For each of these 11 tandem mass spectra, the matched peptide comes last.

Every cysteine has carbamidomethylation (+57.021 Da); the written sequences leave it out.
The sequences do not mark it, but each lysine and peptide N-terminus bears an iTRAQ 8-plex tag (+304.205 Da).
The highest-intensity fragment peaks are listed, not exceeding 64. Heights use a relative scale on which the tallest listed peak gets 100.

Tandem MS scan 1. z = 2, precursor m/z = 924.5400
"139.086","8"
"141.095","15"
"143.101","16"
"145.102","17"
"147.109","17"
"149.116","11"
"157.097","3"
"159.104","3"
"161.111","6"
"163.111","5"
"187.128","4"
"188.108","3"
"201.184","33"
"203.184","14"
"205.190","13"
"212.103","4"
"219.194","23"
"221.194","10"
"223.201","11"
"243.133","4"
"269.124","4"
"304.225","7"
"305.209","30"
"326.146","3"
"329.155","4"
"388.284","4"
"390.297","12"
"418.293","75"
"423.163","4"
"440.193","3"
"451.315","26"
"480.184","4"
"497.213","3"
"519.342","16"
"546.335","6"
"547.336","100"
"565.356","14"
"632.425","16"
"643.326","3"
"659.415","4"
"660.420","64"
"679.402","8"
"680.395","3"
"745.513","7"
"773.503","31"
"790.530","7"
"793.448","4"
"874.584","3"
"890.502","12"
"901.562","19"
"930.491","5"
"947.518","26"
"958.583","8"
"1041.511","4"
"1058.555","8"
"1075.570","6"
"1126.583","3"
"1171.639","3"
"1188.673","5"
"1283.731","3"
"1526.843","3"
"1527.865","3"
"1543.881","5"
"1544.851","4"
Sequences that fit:
- IELLQGPNNNK, high, 99%
Modifications: only the fixed ones
Elemental formula: C67[13C]14H138N22[15N]2O24
Calculated monoisotopic mass: 1847.0726 Da
Measured neutral mass: 1847.065 Da
Peak assignments:
ion	m/z
y1	451.315
y2	565.356
y3	679.402
y4	793.448
y5	890.502
y6	947.518
y7	1075.570
y8	1188.673
b1	418.293
b2	547.336
b3	660.420
b4	773.503
b5	901.562
b6	958.583
b9	1283.731
y6-NH3	930.491
y7-NH3	1058.555
y8-NH3	1171.639
a1	390.297
a2	519.342
a3	632.425
a4	745.513
internal PN	212.103
internal EL	243.133
internal GPN	269.124
internal PNN	326.146
intact tag	305.209

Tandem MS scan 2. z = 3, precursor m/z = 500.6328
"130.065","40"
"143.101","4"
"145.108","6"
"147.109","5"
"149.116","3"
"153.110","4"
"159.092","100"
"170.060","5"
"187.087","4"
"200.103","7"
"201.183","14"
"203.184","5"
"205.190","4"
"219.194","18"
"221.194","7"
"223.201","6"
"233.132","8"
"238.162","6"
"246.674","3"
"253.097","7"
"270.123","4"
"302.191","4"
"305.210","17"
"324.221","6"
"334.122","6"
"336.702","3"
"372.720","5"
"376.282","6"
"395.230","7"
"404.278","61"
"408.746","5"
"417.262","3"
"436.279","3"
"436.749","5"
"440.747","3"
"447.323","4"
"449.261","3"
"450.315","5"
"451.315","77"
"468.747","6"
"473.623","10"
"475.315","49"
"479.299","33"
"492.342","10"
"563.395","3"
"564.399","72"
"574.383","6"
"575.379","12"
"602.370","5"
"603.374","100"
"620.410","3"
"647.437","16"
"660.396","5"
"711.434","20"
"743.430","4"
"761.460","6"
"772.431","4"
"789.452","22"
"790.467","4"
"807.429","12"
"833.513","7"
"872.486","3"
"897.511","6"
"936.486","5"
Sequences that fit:
- VAQWM[Oxidation]LK, high, 99%
Modifications: oxidation on M5
Elemental formula: C55[13C]14H114N16[15N]2O16S
Calculated monoisotopic mass: 1498.8791 Da
Measured neutral mass: 1498.877 Da
Peak assignments:
ion	m/z
y1	451.315
y2	564.399
y3	711.434
y4	897.511
y4(2+)	449.261
b1	404.278
b2	475.315
b3	603.374
b4	789.452
b5	936.486
y3-CH4SO	647.437
y4-CH4SO	833.513
y4-CH4SO(2+)	417.262
y4-NH3(2+)	440.747
b4-NH3	772.431
b5-CH4SO	872.486
a1	376.282
a2	447.323
a3	575.379
a4	761.460
parent-CH4SO(3+)	479.299
internal AQ	200.103
internal WM[Oxidation]	334.122
immonium W	159.092
intact tag	305.210

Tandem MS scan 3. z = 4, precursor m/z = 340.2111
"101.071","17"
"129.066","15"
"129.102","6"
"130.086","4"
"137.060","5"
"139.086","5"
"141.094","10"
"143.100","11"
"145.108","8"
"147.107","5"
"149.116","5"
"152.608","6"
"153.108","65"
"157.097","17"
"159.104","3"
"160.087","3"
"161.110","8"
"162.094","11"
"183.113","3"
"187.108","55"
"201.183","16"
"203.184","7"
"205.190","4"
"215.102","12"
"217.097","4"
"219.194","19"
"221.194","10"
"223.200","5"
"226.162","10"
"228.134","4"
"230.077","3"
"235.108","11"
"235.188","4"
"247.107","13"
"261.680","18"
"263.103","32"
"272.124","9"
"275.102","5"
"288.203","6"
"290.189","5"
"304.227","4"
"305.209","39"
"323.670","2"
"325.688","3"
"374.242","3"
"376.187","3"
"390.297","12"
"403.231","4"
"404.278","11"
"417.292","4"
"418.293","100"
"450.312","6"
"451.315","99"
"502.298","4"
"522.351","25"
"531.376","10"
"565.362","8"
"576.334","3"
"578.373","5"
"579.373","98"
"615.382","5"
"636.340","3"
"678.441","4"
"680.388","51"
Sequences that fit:
- IFDVGAK, high, 98%
Modifications: only the fixed ones
Elemental formula: C49[13C]14H104N14[15N]2O16
Calculated monoisotopic mass: 1356.8227 Da
Measured neutral mass: 1356.815 Da
Peak assignments:
ion	m/z
y1	451.315
y1(2+)	226.162
y2	522.351
y2(2+)	261.680
y3	579.373
y3(2+)	290.189
y4	678.441
b1	418.293
b2	565.362
b3	680.388
a1	390.297
internal GA-CO	101.071
internal GA	129.066
internal VG-CO	129.102
internal VG	157.097
internal DV-CO	187.108
internal DV	215.102
internal VGA	228.134
internal FD-CO	235.108
internal FD	263.103
internal DVG	272.124
intact tag	305.209

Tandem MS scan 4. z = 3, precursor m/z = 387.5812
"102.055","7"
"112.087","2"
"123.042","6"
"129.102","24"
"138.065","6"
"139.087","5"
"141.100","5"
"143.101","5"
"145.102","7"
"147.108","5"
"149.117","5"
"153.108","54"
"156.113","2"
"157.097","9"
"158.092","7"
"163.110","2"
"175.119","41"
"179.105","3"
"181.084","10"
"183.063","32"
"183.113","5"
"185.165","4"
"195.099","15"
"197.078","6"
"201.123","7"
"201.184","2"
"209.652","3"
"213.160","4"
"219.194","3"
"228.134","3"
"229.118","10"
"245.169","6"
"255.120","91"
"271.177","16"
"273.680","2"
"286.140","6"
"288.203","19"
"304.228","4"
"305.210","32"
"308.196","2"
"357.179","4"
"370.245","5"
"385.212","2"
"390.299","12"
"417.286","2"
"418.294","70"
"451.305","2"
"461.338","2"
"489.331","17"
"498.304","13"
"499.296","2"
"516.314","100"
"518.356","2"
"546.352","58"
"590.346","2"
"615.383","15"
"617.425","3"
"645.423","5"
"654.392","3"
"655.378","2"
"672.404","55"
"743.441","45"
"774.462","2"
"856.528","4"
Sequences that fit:
- IAGVEVLR, high, 99%
Modifications: only the fixed ones
Elemental formula: C45[13C]7H93N14[15N]O14
Calculated monoisotopic mass: 1159.7232 Da
Measured neutral mass: 1159.722 Da
Peak assignments:
ion	m/z
y1	175.119
y2	288.203
y4	516.314
y5	615.383
y5(2+)	308.196
y6	672.404
y7	743.441
b1	418.294
b2	489.331
b3	546.352
b4	645.423
b5	774.462
y1-NH3	158.092
y2-NH3	271.177
y3-NH3	370.245
y4-H2O	498.304
y6-H2O	654.392
y6-NH3	655.378
a1	390.299
a2	461.338
a3	518.356
a4	617.425
internal GV-CO	129.102
internal GV	157.097
internal VL-CO	185.165
internal VE-CO	201.123
internal VL	213.160
internal AGV	228.134
internal VE	229.118
internal GVE	286.140
internal AGVE	357.179
immonium E	102.055
immonium R-NH3	112.087
intact tag	305.210

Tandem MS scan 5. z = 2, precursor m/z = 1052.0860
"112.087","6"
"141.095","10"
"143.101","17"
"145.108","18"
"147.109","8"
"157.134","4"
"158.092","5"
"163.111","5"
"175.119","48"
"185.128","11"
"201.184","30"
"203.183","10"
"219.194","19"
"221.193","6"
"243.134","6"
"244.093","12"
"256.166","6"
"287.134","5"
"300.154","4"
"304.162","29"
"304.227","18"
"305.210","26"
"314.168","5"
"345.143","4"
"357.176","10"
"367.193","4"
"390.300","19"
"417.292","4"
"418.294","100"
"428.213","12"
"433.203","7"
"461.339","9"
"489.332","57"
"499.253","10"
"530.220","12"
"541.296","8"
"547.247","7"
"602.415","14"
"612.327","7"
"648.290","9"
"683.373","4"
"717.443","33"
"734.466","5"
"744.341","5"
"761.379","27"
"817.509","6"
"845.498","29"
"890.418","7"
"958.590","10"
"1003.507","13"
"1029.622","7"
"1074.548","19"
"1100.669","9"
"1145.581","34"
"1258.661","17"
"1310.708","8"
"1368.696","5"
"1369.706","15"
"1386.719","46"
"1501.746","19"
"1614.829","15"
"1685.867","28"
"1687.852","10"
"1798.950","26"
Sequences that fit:
- LALDQIAALELTNEER, high, 99%
Modifications: only the fixed ones
Elemental formula: C84[13C]7H155N24[15N]O31
Calculated monoisotopic mass: 2102.1526 Da
Measured neutral mass: 2102.157 Da
Peak assignments:
ion	m/z
y1	175.119
y2	304.162
y3	433.203
y4	547.247
y5	648.290
y6	761.379
y7	890.418
y8	1003.507
y9	1074.548
y10	1145.581
y11	1258.661
y12	1386.719
y13	1501.746
y14	1614.829
y15	1685.867
b1	418.294
b2	489.332
b3	602.415
b4	717.443
b5	845.498
b6	958.590
b7	1029.622
b8	1100.669
y1-NH3	158.092
y2-NH3	287.134
y4-NH3	530.220
y6-NH3	744.341
y12-H2O	1368.696
y12-NH3	1369.706
a1	390.300
a2	461.339
a5	817.509
internal AL-CO	157.134
internal AL	185.128
internal LE	243.134
internal DQ	244.093
internal IAA	256.166
internal ALD	300.154
internal ALE	314.168
internal LDQ	357.176
internal ALDQ	428.213
immonium R-NH3	112.087
intact tag	305.210

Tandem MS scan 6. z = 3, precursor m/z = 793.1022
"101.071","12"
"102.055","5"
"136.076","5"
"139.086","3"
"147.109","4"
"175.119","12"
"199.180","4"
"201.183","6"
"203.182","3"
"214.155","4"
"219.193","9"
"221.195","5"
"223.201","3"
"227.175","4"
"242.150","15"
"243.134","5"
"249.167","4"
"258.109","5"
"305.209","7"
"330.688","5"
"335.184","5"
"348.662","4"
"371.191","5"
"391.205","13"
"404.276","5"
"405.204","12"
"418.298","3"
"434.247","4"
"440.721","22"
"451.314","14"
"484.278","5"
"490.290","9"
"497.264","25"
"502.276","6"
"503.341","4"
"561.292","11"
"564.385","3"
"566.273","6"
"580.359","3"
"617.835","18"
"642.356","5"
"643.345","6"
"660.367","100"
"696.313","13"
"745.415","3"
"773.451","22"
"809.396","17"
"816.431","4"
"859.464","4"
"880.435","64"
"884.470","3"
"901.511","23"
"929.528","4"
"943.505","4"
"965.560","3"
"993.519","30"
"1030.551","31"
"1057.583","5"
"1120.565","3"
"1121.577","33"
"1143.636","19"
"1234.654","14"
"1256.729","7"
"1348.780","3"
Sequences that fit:
- EM[Oxidation]DIAIQLLEQIPTSTVR, high, 99%
Modifications: oxidation on M2
Elemental formula: C96[13C]7H177N26[15N]O34S
Calculated monoisotopic mass: 2376.2877 Da
Measured neutral mass: 2376.285 Da
Peak assignments:
ion	m/z
y1	175.119
y6	660.367
y6(2+)	330.688
y7	773.451
y8	901.511
y9	1030.551
y10	1143.636
y11	1256.729
b1	434.247
b3	696.313
b4	809.396
b5	880.435
b6	993.519
b7	1121.577
b8	1234.654
y6-H2O	642.356
y6-NH3	643.345
y8-NH3	884.470
b6-CH4SO	929.528
b7-CH4SO	1057.583
internal LL-CO	199.180
internal IQ-CO	214.155
internal LL	227.175
internal IQ	242.150
internal LE	243.134
internal EQ	258.109
internal LEQ	371.191
internal QLLE	484.278
immonium Q	101.071
immonium E	102.055

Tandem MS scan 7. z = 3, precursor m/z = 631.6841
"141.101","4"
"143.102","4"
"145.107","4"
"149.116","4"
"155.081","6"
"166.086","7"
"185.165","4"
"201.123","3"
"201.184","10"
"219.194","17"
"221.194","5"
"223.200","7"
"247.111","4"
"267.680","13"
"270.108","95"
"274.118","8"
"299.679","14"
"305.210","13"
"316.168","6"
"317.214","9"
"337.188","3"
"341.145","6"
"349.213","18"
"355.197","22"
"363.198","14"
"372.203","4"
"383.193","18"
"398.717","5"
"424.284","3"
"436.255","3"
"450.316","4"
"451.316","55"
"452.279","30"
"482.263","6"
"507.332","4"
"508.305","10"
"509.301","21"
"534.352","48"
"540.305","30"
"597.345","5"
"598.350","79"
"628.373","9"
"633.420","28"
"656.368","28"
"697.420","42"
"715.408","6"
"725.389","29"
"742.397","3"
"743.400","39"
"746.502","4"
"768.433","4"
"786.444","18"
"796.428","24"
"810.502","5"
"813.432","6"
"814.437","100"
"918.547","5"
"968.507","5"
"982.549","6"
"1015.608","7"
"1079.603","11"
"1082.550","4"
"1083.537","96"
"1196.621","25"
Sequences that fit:
- FGFSAPGDIVM[Oxidation]K, high, 99%
Modifications: oxidation on M11
Elemental formula: C73[13C]14H137N19[15N]2O23S
Calculated monoisotopic mass: 1892.0327 Da
Measured neutral mass: 1892.030 Da
Peak assignments:
ion	m/z
y1	451.316
y2	598.350
y2(2+)	299.679
y3	697.420
y3(2+)	349.213
y4	810.502
y6	982.549
y7	1079.603
y7(2+)	540.305
b1	452.279
b2	509.301
b3	656.368
b4	743.400
b5	814.437
b7	968.507
b8	1083.537
b9	1196.621
y2-CH4SO	534.352
y2-CH4SO(2+)	267.680
y3-CH4SO	633.420
y3-CH4SO(2+)	317.214
y4-CH4SO	746.502
y6-CH4SO	918.547
y7-CH4SO	1015.608
y7-CH4SO(2+)	508.305
b4-H2O	725.389
b5-H2O	796.428
a1	424.284
a3	628.373
a4	715.408
a5	786.444
internal PG	155.081
internal VM[Oxidation]	247.111
internal PGD	270.108
internal APGD	341.145
internal PGDI	383.193
intact tag	305.210

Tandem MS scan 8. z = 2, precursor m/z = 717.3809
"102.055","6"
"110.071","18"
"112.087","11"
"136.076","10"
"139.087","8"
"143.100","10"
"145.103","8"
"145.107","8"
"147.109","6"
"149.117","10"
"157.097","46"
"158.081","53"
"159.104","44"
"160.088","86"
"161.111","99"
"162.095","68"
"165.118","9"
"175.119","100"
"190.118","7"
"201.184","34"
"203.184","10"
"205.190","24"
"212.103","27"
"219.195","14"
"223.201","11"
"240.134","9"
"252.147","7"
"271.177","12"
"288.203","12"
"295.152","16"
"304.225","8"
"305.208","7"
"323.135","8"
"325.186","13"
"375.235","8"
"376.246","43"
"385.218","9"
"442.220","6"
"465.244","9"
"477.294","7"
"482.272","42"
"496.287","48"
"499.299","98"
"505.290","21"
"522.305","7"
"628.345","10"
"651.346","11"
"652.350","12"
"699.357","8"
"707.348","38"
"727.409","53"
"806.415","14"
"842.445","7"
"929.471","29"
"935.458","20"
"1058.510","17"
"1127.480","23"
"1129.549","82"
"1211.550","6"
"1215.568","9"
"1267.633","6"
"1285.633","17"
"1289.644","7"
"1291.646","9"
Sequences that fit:
- AESDVEPNLR, high, 99%
Modifications: only the fixed ones
Elemental formula: C53[13C]7H100N17[15N]O22
Calculated monoisotopic mass: 1432.7465 Da
Measured neutral mass: 1432.747 Da
Peak assignments:
ion	m/z
y1	175.119
y2	288.203
y4	499.299
y5	628.345
y6	727.409
y7	842.445
y8	929.471
y8(2+)	465.244
y9	1058.510
b1	376.246
b2	505.290
b4	707.348
b5	806.415
b6	935.458
y2-NH3	271.177
y3-NH3	385.218
y4-NH3	482.272
b8-NH3	1129.549
a2	477.294
internal PN	212.103
internal PNL	325.186
immonium E	102.055
immonium R-NH3	112.087

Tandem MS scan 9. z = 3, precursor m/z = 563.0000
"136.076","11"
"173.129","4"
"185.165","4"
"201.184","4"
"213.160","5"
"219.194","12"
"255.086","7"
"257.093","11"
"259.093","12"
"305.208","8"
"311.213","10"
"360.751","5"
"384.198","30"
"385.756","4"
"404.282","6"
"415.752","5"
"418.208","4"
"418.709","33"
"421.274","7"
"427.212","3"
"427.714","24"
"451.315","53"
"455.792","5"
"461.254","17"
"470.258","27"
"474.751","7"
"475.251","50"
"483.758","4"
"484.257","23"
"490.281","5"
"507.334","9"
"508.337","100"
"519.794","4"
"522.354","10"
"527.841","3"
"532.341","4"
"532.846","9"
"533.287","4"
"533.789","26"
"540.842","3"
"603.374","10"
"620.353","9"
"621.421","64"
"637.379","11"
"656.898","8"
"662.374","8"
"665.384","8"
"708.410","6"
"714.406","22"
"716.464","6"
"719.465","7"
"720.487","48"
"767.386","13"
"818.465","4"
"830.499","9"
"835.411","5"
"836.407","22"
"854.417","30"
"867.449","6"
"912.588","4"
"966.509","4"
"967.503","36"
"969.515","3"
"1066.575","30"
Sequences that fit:
- SDLM[Oxidation]SIVLGK, high, 99%
Modifications: oxidation on M4
Elemental formula: C60[13C]14H131N17[15N]2O22S
Calculated monoisotopic mass: 1685.9847 Da
Measured neutral mass: 1685.978 Da
Peak assignments:
ion	m/z
y1	451.315
y2	508.337
y3	621.421
y3(2+)	311.213
y4	720.487
y4(2+)	360.751
b3	620.353
b4	767.386
b5	854.417
b6	967.503
b7	1066.575
b5-H2O	836.407
internal IV-CO	185.165
internal IV	213.160

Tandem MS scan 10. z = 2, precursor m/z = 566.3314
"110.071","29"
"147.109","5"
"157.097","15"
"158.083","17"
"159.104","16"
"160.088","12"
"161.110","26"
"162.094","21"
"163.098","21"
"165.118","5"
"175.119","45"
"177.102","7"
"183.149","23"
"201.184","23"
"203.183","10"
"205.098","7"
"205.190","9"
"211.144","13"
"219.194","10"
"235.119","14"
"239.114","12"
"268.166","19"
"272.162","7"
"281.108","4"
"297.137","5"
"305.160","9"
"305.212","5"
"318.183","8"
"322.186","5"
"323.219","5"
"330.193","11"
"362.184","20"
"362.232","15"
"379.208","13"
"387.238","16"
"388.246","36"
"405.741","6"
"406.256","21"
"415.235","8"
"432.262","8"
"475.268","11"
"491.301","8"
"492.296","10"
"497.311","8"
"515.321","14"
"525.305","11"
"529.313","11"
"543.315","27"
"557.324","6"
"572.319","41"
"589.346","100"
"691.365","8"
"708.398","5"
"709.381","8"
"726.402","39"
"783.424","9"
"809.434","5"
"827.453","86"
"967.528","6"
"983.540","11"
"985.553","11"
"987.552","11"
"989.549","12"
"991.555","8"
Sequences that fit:
- THPLGFR, high, 99%
Modifications: only the fixed ones
Elemental formula: C45[13C]7H82N15[15N]O12
Calculated monoisotopic mass: 1130.6503 Da
Measured neutral mass: 1130.648 Da
Peak assignments:
ion	m/z
y1	175.119
y2	322.186
y3	379.208
y4	492.296
y5	589.346
y6	726.402
b1	406.256
b2	543.315
b5(2+)	405.741
y2-NH3	305.160
y3-NH3	362.184
y4-NH3	475.268
y5-NH3	572.319
y6-NH3	709.381
b2-H2O	525.305
a2	515.321
parent-H2O(2+)	557.324
internal GF-CO	177.102
internal PL-CO	183.149
internal GF	205.098
internal PL	211.144
internal HP	235.119
internal PLG	268.166
internal LGF	318.183
internal PLGF	415.235
immonium H	110.071
intact tag	305.212

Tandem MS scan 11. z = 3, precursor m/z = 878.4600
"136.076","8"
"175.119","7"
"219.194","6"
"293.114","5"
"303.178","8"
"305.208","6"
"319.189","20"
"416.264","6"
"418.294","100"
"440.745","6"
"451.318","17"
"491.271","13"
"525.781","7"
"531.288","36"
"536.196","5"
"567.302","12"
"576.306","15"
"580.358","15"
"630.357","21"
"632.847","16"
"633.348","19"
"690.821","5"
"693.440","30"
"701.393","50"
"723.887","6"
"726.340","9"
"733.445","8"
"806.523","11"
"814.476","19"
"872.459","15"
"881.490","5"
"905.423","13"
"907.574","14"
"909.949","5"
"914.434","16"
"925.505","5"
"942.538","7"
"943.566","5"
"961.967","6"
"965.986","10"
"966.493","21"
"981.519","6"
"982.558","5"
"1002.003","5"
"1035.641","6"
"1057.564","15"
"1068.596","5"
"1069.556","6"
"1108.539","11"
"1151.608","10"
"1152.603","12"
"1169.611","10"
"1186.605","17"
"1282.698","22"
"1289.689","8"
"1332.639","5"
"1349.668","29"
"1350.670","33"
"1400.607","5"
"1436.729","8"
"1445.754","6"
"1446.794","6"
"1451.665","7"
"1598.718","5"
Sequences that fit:
- LPESM[Oxidation]GGSWDAFQTILEK, fairly high, 90%
Modifications: oxidation on M5
Elemental formula: C104[13C]14H185N27[15N]2O36S
Calculated monoisotopic mass: 2632.3668 Da
Measured neutral mass: 2632.358 Da
Peak assignments:
ion	m/z
y1	451.318
y2	580.358
y3	693.440
y4	806.523
y5	907.574
y6	1035.641
y17(2+)	1108.539
b1	418.294
b11	1451.665
b12	1598.718
parent-H2O(3+)	872.459
intact tag	305.208

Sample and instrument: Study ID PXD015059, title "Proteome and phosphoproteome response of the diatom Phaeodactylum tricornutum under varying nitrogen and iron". In terms of species, the sample is from Phaeodactylum tricornutum. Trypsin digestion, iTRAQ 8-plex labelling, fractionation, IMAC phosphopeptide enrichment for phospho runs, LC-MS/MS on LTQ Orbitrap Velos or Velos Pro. The peptides result from digestion with trypsin. Instrument | LTQ Orbitrap Velos.